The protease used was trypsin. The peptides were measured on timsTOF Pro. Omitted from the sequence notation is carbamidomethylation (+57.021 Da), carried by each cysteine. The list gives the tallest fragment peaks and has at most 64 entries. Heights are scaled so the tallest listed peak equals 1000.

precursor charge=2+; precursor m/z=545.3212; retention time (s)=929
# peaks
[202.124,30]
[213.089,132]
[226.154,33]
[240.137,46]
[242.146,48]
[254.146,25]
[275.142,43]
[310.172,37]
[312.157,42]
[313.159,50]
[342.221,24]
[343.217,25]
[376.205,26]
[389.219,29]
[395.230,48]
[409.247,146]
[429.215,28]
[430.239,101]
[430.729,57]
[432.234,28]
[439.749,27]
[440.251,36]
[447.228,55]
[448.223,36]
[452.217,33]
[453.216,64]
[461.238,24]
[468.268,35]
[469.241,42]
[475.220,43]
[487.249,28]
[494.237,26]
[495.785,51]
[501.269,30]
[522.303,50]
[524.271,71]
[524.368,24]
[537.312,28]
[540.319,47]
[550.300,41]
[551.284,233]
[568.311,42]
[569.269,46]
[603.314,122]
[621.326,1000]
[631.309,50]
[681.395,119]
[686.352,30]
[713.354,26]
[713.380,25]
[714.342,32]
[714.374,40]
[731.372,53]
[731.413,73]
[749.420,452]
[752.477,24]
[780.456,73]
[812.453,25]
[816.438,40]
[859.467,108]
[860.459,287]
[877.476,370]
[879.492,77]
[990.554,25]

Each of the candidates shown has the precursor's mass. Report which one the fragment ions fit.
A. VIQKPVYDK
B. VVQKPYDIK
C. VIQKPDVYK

Answer: C, VIQKPDVYK.

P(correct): 0.99
Peak annotations: int(PD) = 213.089, b4-18^2 = 226.154, y2 = 310.172, int(PDV) = 312.157, y3 = 409.247, y7-18^2 = 430.239, y7-17^2 = 430.729, int(KPDV) = 440.251, int(QKPD) = 469.241, int(PDVY) = 475.220, y8^2 = 495.785, y4 = 524.271, y5-18 = 603.314, y5 = 621.326, b6 = 681.395, y6-18 = 731.413, y6 = 749.420, b7 = 780.456, y7-18 = 859.467, y7-17 = 860.459, y7 = 877.476, y8 = 990.554